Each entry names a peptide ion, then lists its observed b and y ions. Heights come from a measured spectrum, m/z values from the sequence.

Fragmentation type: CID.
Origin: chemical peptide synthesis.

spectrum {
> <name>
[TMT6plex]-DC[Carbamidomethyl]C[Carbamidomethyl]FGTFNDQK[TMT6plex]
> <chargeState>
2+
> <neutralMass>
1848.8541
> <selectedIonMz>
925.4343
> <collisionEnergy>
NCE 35
345.197 -- 33 [b1],
376.276 -- 13 [y1],
504.334 -- 73 [y2],
505.228 -- 19 [b2],
619.361 -- 6 [y3],
665.258 -- 9 [b3],
733.404 -- 13 [y4],
753.339 -- 2 [y10++],
812.327 -- 13 [b4],
869.348 -- 12 [b5],
880.473 -- 21 [y5],
970.396 -- 8 [b6],
981.520 -- 6 [y6],
1038.542 -- 23 [y7],
1117.464 -- 13 [b7],
1185.610 -- 13 [y8],
1231.507 -- 7 [b8],
1345.641 -- 9 [y9],
1346.534 -- 100 [b9],
1474.593 -- 9 [b10],
1505.672 -- 50 [y10]
}

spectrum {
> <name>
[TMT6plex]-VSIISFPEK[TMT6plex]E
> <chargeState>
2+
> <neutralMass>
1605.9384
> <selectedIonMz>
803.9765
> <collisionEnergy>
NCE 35
329.239 -- 17 [b1],
416.271 -- 22 [b2],
439.745 -- 1 [y5++],
483.261 -- 2 [y6++],
505.318 -- 22 [y2],
529.355 -- 29 [b3],
596.345 -- 3 [y8++],
634.361 -- 3 [y3],
639.861 -- 2 [y9++],
642.439 -- 37 [b4],
729.471 -- 29 [b5],
730.450 -- 61 [b9++],
731.414 -- 100 [y4],
876.539 -- 17 [b6],
878.482 -- 22 [y5],
965.514 -- 51 [y6],
973.592 -- 2 [b7],
1078.598 -- 33 [y7],
1102.635 -- 9 [b8],
1191.682 -- 8 [y8],
1278.714 -- 26 [y9]
}

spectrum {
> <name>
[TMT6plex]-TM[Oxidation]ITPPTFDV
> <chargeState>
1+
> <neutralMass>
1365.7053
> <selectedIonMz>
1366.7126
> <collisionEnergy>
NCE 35
478.253 -- 8 [b2],
578.282 -- 4 [y5],
591.337 -- 20 [b3],
675.335 -- 100 [y6],
692.385 -- 93 [b4],
776.383 -- 7 [y7],
789.438 -- 1 [b5],
889.467 -- 1 [y8],
987.538 -- 10 [b7],
1036.502 -- 2 [y9],
1134.607 -- 26 [b8],
1249.634 -- 82 [b9]
}

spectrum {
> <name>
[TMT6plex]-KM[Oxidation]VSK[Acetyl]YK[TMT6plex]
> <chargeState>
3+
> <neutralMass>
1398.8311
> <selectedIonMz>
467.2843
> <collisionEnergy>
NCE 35
253.154 -- 3 [b2++],
270.173 -- 3 [y2++],
302.688 -- 9 [b3++],
346.204 -- 37 [b4++],
355.226 -- 16 [y3++],
358.265 -- 1 [b1],
376.276 -- 52 [y1],
398.742 -- 29 [y4++],
431.257 -- 48 [b5++],
448.276 -- 15 [y5++],
505.301 -- 16 [b2],
512.789 -- 38 [b6++],
521.794 -- 2 [y6++],
539.339 -- 100 [y2],
604.369 -- 21 [b3],
691.401 -- 9 [b4],
709.445 -- 24 [y3],
796.477 -- 5 [y4],
861.507 -- 1 [b5]
}

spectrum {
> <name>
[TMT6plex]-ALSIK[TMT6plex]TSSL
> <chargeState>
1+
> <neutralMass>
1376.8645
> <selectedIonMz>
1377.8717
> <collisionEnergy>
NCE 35
414.291 -- 3 [b2],
501.323 -- 13 [b3],
614.407 -- 12 [b4],
764.472 -- 36 [y5],
877.556 -- 12 [y6],
964.588 -- 27 [y7],
971.665 -- 100 [b5],
1072.713 -- 46 [b6],
1077.672 -- 32 [y8],
1159.745 -- 40 [b7],
1246.777 -- 47 [b8]
}

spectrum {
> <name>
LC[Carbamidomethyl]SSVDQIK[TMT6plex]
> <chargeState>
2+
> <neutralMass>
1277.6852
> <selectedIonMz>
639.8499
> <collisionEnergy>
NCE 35
274.122 -- 14 [b2],
361.154 -- 6 [b3],
376.276 -- 100 [y1],
416.260 -- 3 [y5++],
448.186 -- 3 [b4],
459.777 -- 1 [y6++],
489.360 -- 41 [y2],
503.293 -- 6 [y7++],
547.254 -- 13 [b5],
583.308 -- 15 [y8++],
617.418 -- 42 [y3],
662.281 -- 10 [b6],
732.445 -- 63 [y4],
790.340 -- 20 [b7],
831.514 -- 13 [y5],
903.424 -- 33 [b8],
918.546 -- 14 [y6],
1005.578 -- 42 [y7]
}

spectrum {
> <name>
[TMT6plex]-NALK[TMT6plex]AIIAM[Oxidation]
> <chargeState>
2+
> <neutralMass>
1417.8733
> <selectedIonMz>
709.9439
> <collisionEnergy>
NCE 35
237.090 -- 2 [y2],
344.213 -- 3 [b1],
350.174 -- 1 [y3],
415.250 -- 3 [b2],
443.300 -- 6 [b4++],
478.818 -- 18 [b5++],
528.334 -- 4 [b3],
534.296 -- 4 [y5],
535.360 -- 66 [b6++],
591.902 -- 100 [b7++],
627.421 -- 70 [b8++],
885.592 -- 3 [b4],
891.553 -- 3 [y6],
956.629 -- 3 [b5],
1004.638 -- 2 [y7],
1069.713 -- 7 [b6],
1075.675 -- 2 [y8],
1182.797 -- 4 [b7],
1253.835 -- 2 [b8]
}

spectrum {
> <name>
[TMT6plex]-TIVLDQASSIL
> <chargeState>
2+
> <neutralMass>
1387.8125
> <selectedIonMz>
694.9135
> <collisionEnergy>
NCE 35
331.218 -- 8 [b1],
444.302 -- 100 [b2],
543.370 -- 4 [b3],
656.454 -- 4 [b4],
945.525 -- 76 [y9],
970.577 -- 8 [b7],
1057.609 -- 4 [b8],
1144.641 -- 8 [b9]
}

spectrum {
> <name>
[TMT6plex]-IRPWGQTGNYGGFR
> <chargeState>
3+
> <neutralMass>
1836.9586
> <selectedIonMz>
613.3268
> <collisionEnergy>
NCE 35
175.119 -- 6 [y1],
190.108 -- 4 [y3++],
250.181 -- 4 [b2++],
322.187 -- 2 [y2],
343.254 -- 8 [b1],
357.172 -- 2 [y6++],
379.209 -- 4 [y3],
391.747 -- 8 [b4++],
420.258 -- 6 [b5++],
436.230 -- 26 [y4],
484.287 -- 17 [b6++],
499.355 -- 13 [b2],
500.236 -- 8 [y9++],
534.811 -- 17 [b7++],
563.322 -- 15 [b8++],
596.408 -- 30 [b3],
599.294 -- 100 [y5],
620.343 -- 25 [b9++],
670.313 -- 6 [y12++],
701.875 -- 32 [b10++],
713.337 -- 21 [y6],
730.386 -- 43 [b11++],
748.363 -- 9 [y13++],
758.897 -- 68 [b12++],
770.358 -- 51 [y7],
782.487 -- 4 [b4],
832.431 -- 68 [b13++],
839.509 -- 21 [b5],
871.406 -- 38 [y8],
967.568 -- 4 [b6],
999.464 -- 4 [y9],
1056.486 -- 11 [y10],
1068.615 -- 6 [b7],
1239.680 -- 4 [b9],
1339.618 -- 4 [y12]
}

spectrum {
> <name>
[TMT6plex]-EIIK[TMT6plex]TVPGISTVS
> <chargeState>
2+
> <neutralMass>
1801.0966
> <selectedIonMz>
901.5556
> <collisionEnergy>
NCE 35
359.213 -- 6 [b1],
472.297 -- 8 [b2],
563.304 -- 11 [y6],
571.881 -- 73 [b6++],
585.381 -- 6 [b3],
620.407 -- 3 [b7++],
648.918 -- 28 [b8++],
660.356 -- 46 [y7],
705.460 -- 54 [b9++],
748.976 -- 33 [b10++],
759.425 -- 4 [y8],
799.500 -- 52 [b11++],
849.034 -- 53 [b12++],
942.639 -- 13 [b4],
1043.687 -- 24 [b5],
1142.755 -- 100 [b6],
1217.730 -- 7 [y10],
1296.829 -- 2 [b8],
1330.814 -- 5 [y11],
1409.913 -- 6 [b9],
1443.898 -- 3 [y12],
1496.945 -- 1 [b10]
}

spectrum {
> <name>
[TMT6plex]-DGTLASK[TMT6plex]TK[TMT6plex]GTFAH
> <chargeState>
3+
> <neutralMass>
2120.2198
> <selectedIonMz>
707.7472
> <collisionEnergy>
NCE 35
227.114 -- 1 [y2],
345.197 -- 7 [b1],
374.182 -- 1 [y3],
475.230 -- 2 [y4],
503.266 -- 2 [b3],
532.251 -- 2 [y5],
566.342 -- 7 [b7++],
616.350 -- 5 [b4],
616.866 -- 7 [b8++],
674.411 -- 4 [y8++],
687.387 -- 15 [b5],
717.927 -- 1 [y9++],
753.446 -- 6 [y10++],
774.419 -- 1 [b6],
795.495 -- 6 [b9++],
809.988 -- 6 [y11++],
824.006 -- 2 [b10++],
860.512 -- 6 [y12++],
874.530 -- 6 [b11++],
889.509 -- 21 [y6],
948.064 -- 21 [b12++],
983.582 -- 100 [b13++],
990.557 -- 4 [y7]
}